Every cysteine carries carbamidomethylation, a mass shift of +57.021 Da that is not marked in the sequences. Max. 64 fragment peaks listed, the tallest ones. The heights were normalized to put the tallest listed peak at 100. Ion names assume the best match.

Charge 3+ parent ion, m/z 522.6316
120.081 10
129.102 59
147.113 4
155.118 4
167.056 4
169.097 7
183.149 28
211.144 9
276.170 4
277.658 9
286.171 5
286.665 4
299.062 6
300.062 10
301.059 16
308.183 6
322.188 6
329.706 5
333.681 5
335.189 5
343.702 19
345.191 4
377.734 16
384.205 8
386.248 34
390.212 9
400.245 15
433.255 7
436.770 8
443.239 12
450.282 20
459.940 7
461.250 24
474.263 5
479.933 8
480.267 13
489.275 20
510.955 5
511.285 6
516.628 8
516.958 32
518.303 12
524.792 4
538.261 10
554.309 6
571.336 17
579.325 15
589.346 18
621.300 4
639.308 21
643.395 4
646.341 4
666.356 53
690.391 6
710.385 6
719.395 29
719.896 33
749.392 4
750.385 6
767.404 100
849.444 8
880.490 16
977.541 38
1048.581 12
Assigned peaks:
147.11	y1
450.28	y3
579.33	y4
666.36	y5
333.68	y5++
767.40	y6
384.21	y6++
880.49	y7
977.54	y8
489.28	y8++
1048.58	y9
524.79	y9++
719.40	y13++
479.93	y13+++
390.21	b4
518.30	b5
589.35	b6
343.70	b7++
400.25	b8++
710.39	b13++
129.10	y1-H2O
433.26	y3-NH3
749.39	y6-H2O
750.39	y6-NH3
480.27	y8-H2O++
169.10	b2-NH3
571.34	b6-H2O
286.17	b6-H2O++
286.67	b6-NH3++
335.19	b7-NH3++
516.63	p-H2O+++
516.96	p-NH3+++
183.15	int(PI-CO)
211.14	int(PI)
276.17	int(FK)
120.08	F immonium
719.90	y13++ 13C
Match: KGGFKAPITSEFRK 99%
Mods: none
Chemical formula: C72H116N20O19
Theoretical neutral mass: 1564.8726 Da
Mass error: +0.3 ppm
Backbone bonds with an ion: 10 of 13
Organism: Homo sapiens
Neutral mass: 1564.873 Da
Order taken from the database: G2-F4, F12-R13

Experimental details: The sample comes from Homo sapiens. The enzyme used for digestion was trypsin. Note that fragmentation was by HCD.